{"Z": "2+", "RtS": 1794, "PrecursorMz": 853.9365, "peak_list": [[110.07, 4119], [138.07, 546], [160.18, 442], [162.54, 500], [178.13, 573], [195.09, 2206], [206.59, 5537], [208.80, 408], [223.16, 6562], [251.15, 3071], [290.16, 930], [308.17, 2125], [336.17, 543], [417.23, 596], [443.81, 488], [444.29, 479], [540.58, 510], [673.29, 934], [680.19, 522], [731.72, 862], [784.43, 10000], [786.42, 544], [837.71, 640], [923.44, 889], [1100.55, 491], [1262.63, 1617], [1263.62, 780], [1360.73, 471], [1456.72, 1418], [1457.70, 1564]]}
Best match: HIGHYSIDPNEVIGR - strong, 90%
Mods: none
Precursor mass error: +2.8 ppm
Share of listed intensity explained: 69%
Observed mass: 1705.858 Da
Annotated peaks: imm H = 110.07; internal-GH = 195.09; a2 = 223.16; b2 = 251.15; b3-H2O = 290.16; b3 = 308.17; y4 = 444.29; y7 = 784.43; b8 = 923.44; y11 = 1262.63; y13 = 1456.72; b13-H2O = 1457.70

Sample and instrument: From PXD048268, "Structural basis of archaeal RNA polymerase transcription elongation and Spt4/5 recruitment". The sample was obtained from Pyrococcus furiosus. Cleaved with trypsin. The peptides were measured on Q Exactive HF.